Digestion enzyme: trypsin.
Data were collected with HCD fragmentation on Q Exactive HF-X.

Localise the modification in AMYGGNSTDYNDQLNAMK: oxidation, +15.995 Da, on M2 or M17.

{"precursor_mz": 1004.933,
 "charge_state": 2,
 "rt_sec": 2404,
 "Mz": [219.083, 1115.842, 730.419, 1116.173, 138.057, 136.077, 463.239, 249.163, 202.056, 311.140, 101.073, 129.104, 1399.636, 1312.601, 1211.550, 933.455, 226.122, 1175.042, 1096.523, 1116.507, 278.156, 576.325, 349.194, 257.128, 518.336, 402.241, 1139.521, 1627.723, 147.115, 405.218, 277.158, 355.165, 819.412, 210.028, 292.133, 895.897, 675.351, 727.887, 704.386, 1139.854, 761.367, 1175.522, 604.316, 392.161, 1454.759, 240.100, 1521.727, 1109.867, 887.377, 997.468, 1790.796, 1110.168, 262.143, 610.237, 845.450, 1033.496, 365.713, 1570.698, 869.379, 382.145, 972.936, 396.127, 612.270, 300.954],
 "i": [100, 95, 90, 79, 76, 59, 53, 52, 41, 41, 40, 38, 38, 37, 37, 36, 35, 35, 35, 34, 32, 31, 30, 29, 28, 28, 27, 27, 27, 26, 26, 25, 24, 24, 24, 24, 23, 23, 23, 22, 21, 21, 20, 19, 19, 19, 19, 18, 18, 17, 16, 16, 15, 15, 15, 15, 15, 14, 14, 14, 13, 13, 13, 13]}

The modification is on M2: AM[+15.9949]YGGNSTDYNDQLNAMK. ion(s): b2 at 219.083, y4 at 463.239 and y12 at 1399.636 | fits: M2 | does not fit: M17.

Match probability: 0.99
Annotated peaks: immonium Q 101.073; y1-H2O 129.104; immonium Y 136.077; y1 147.115; b2 219.083; y2 278.156; y3 349.194; b3 382.145; int YGGN 392.161; y4 463.239; y5 576.325; b6 610.237; y6 704.386; y7 819.412; y16-NH3++ 887.377; y16++ 895.897; y8 933.455; precursor-CH4SO++ 972.936; y9 1096.523; y10 1211.550; y11 1312.601; y12 1399.636; y14 1570.698; y15 1627.723; y16 1790.796